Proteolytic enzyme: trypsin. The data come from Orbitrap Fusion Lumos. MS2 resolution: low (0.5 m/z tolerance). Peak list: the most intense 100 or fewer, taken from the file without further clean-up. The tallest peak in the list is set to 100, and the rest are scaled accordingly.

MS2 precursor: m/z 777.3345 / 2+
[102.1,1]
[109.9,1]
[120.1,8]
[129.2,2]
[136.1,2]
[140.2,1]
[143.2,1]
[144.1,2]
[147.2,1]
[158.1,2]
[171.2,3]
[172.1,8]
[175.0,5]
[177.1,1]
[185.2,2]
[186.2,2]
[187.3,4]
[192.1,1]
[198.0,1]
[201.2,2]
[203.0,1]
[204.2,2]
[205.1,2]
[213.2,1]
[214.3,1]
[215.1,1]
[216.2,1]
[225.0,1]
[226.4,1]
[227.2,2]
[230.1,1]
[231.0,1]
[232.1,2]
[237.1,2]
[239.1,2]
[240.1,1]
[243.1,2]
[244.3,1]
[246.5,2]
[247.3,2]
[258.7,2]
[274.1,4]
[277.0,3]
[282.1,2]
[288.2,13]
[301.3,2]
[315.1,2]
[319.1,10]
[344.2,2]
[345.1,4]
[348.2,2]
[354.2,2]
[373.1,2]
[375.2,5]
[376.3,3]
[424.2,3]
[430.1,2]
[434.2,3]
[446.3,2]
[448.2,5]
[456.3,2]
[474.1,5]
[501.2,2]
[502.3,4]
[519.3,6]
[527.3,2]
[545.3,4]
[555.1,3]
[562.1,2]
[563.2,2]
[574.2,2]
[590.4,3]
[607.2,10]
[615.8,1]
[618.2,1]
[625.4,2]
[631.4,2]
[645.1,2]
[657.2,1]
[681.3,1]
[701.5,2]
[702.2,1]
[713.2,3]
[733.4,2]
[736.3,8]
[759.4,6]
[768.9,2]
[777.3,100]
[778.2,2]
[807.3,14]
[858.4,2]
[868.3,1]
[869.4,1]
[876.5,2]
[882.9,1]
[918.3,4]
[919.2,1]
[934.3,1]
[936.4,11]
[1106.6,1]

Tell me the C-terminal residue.
Arginine (R)

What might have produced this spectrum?
  NGFEAVEAEGSAGC[+57.0215]R, 0.99

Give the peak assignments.
175.0 y1
607.2 y6
736.3 y7
807.3 y8
936.4 y9
172.1 b2
319.1 b3
448.2 b4
519.3 b5
618.2 b6
918.3 y9-H2O
430.1 b4-H2O
501.2 b5-H2O
144.1 a2
120.1 immonium F
919.2 y9-H2O M+1

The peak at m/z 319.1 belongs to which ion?
The peak at m/z 319.1 belongs to b3, i.e. the first 3 residues (NGF), charge 1+.